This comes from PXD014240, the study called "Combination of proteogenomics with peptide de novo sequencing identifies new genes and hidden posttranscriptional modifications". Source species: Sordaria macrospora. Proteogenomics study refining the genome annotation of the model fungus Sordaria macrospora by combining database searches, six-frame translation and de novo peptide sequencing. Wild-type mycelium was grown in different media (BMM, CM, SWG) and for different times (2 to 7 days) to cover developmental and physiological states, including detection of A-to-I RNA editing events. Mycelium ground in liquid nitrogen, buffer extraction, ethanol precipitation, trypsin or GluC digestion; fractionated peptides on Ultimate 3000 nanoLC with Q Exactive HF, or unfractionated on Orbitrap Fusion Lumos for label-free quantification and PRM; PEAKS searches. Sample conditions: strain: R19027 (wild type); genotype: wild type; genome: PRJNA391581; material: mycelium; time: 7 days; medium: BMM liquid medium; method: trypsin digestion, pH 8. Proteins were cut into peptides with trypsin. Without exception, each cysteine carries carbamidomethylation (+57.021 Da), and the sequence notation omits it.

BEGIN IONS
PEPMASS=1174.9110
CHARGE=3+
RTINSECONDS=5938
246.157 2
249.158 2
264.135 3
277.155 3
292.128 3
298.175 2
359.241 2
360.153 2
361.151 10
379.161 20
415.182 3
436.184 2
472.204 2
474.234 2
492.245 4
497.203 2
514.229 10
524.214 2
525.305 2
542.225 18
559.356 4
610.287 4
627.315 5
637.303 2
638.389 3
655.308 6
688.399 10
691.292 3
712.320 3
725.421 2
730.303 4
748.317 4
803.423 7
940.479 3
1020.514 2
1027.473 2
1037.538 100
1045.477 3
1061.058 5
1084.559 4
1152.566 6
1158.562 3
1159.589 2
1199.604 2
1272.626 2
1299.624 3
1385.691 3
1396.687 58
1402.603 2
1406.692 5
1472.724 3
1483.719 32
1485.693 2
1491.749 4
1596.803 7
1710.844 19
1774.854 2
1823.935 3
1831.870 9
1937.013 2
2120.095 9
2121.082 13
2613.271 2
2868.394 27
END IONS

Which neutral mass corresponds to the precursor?
First m/z − 1.00728, then × 3: 3521.711 Da.

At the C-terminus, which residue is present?
R, that is, arginine.

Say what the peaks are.
246.157 y(2)+
359.241 y(3)+
559.356 y(5)+
688.399 y(6)+
803.423 y(7)+
940.479 y(8)+
1037.538 y(9)+
1152.566 y(10)+
1299.624 y(11)+
1396.687 y(12)+
1483.719 y(13)+
1596.803 y(14)+
1710.844 y(15)+
1823.935 y(16)+
1937.013 y(17)+
2121.082 y(19)+
1061.058 y(19)++
2613.271 y(23)+
2868.394 y(26)+
379.161 b(3)+
542.225 b(4)+
655.308 b(5)+
1402.603 b(12)+
1020.514 y(9)-NH3+
361.151 b(3)-H2O+
524.214 b(4)-H2O+
637.303 b(5)-H2O+
514.229 a(4)+
627.315 a(5)+
249.158 int. YI-CO
264.135 int. QY-CO
277.155 int. YI
292.128 int. QY
298.175 int. PSL
360.153 int. PFD
415.182 int. PTTD
492.245 int. SQYI
525.305 int. PSLIN
638.389 int. PSLINL
691.292 int. PTTDFE

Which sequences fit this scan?
YSQYIGPTTDFEPSLINLSPFDPHDESLLAR 99%

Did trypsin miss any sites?
Count: 0.

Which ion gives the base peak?
The identity of the m/z 1037.538 peak is y(9)+: the last 9 residues (PHDESLLAR), charge 1+.